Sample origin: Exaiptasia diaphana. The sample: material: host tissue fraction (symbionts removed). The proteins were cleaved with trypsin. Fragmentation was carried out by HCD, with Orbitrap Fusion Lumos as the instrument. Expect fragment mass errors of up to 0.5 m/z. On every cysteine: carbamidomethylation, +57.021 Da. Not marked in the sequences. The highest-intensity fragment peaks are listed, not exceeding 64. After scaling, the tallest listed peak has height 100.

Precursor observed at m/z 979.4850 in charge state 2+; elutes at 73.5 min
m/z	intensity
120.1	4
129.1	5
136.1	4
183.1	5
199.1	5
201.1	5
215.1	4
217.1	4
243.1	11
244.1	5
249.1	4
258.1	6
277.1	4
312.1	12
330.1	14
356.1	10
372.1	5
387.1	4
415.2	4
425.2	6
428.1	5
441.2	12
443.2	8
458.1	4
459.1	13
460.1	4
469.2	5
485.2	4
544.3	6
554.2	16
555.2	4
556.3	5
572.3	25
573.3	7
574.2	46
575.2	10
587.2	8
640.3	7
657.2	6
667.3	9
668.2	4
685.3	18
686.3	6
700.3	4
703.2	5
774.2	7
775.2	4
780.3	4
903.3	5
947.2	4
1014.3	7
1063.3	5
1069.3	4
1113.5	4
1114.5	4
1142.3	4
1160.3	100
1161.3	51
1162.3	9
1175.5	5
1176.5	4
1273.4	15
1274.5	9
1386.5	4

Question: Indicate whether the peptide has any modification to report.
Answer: No, none to report.

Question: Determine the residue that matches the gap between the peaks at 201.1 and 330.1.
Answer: The gap equals 129.0 and corresponds to glutamate (E), which has a residue mass of 129.0.

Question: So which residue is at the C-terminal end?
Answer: K = lysine.

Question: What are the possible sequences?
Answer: LSELEIIPCEAEPCGLK
Reliability: very high, 99%
Runners-up: none close

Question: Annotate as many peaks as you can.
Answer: 129.1 is y1-H2O, 183.1 is b2-H2O, 201.1 is b2, 243.1 is y2-NH3, 312.1 is b3-H2O, 330.1 is b3, 415.2 is a4, 425.2 is b4-H2O, 443.2 is b4, 459.1 is y4-H2O, 544.3 is a5, 554.2 is b5-H2O, 555.2 is b5-H2O iso1, 556.3 is y5-H2O, 572.3 is b5, 573.3 is b5 iso1, 574.2 is y5, 575.2 is y5 iso1, 657.2 is a6, 667.3 is b6-H2O, 685.3 is b6, 703.2 is y6, 774.2 is y7, 775.2 is y7 iso1, 780.3 is b7-H2O, 903.3 is y8, 1063.3 is y9, 1142.3 is y10-H2O, 1160.3 is y10, 1161.3 is y10 iso1, 1273.4 is y11, 1274.5 is y11 iso1

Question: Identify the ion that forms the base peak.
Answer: The identity of the m/z 1160.3 peak is y10: the last 10 residues (PCEAEPCGLK), charge 1+.